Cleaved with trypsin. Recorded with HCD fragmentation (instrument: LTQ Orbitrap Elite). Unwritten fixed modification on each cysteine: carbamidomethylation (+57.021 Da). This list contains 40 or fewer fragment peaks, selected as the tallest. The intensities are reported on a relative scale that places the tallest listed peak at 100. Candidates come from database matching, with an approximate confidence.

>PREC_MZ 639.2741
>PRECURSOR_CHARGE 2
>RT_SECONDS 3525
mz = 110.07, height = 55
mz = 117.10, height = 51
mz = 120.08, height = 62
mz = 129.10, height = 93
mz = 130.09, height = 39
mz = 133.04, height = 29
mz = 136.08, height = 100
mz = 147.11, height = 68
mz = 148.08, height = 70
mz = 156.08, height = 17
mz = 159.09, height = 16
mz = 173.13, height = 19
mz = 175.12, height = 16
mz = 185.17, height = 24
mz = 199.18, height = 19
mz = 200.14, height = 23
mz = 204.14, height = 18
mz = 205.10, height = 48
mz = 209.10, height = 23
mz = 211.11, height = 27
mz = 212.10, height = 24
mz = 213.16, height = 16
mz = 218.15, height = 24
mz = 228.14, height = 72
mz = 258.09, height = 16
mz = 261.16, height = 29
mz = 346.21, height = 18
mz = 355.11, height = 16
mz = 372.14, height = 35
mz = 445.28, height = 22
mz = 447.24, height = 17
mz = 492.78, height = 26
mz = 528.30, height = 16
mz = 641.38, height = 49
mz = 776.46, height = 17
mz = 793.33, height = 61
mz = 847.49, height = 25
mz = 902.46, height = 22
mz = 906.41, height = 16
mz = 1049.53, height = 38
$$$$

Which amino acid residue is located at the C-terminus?
K (lysine).

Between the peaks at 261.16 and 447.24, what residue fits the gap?
The gap comes to 186.08. The residue that fits is tryptophan (W), residue mass 186.08.

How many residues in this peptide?
Length: 11 residues.

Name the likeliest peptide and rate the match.
CPNIGECWGGK
Estimated probability: 99%

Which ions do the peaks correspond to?
y1-H2O: 129.10
y1-NH3: 130.09
a1: 133.04
y1: 147.11
W immonium: 159.09
y2: 204.14
b2: 258.09
y3: 261.16
b3-NH3: 355.11
b3: 372.14
y4: 447.24
y7: 793.33
y8: 906.41
Looks chimeric with: VQFGGDEVVQAK (2+, m/z 638.83): y2 218.15, b2 228.14, y3 346.21, y4 445.28, y9 902.46, y10 1049.53